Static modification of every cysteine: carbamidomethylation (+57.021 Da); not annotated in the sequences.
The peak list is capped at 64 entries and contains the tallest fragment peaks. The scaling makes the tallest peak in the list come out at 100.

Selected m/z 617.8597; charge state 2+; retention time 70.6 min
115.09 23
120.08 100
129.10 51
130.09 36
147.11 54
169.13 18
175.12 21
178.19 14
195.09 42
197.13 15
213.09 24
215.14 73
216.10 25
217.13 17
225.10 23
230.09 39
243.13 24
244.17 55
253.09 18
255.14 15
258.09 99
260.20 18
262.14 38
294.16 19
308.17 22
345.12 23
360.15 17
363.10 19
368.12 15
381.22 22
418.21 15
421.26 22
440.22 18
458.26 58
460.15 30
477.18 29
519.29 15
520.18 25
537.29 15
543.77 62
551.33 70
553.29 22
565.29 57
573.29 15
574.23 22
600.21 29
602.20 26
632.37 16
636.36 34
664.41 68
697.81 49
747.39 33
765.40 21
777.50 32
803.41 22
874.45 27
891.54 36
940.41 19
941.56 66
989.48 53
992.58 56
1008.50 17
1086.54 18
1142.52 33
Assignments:
y1: 147.11
y2: 244.17
y3: 381.22
y5: 551.33
y6: 664.41
y7: 777.50
y8: 891.54
y9: 992.58
b2: 243.13
y1-H2O: 129.10
y1-NH3: 130.09
b4-H2O: 440.22
b5-H2O: 553.29
a2: 215.14
internal LGLH: 421.26
Putative peptide: ELTNLLGLHPK
Reliability: very strong
Precursor error: -2.7 ppm
Backbone bonds with an ion: 8 of 10
Protein match: Utrophin (UTRN, P46939)
Residues: 844-854

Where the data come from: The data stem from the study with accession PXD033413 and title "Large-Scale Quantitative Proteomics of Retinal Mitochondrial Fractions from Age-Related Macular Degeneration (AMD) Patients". Species: Homo sapiens. Sample conditions: material: retinal pigment epithelium, organelle-enriched fraction; clinical group: no AMD (Minnesota Grading System stage 1). Digested with trypsin. Acquired on Orbitrap Fusion Lumos.